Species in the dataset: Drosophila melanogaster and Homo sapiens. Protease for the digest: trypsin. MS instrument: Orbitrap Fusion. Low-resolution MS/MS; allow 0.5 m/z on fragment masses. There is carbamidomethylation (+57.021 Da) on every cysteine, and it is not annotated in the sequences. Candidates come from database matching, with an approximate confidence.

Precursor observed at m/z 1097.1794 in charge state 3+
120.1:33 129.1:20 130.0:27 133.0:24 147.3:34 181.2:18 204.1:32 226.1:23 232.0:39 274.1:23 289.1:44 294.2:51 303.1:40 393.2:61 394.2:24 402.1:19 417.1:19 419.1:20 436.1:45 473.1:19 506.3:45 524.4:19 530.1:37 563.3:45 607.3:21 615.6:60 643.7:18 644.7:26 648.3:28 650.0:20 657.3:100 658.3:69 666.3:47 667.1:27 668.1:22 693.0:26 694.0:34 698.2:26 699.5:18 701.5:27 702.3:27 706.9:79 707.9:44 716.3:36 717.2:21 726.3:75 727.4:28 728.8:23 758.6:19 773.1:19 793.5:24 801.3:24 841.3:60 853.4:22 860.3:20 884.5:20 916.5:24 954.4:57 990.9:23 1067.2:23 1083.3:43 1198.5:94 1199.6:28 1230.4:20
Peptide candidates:
- CAANLGCHM[+15.9949]QATVLCQFLDEIDYGIVFK (99%)
Modified residues: oxidation on M9
Theoretical neutral mass: 3288.5076 Da
Precursor error: +2.7 ppm
Bonds covered: 17 of 27
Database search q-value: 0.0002
Protein's organism: Drosophila melanogaster
Precursor neutral mass: 3288.516 Da
Explained peaks:
y1	147.3
y2	294.2
y3	393.2
y4	506.3
y5	563.3
y6	726.3
y7	841.3
y8	954.4
y9	1083.3
y10	1198.5
b2	232.0
b3	303.1
b4	417.1
b5	530.1
b11	1230.4
b11++	615.6
b12++	666.3
b16++	916.5
y1-NH3	130.0
a1	133.0
a2	204.1
imm. F	120.1
y6 iso1	727.4
y10 iso1	1199.6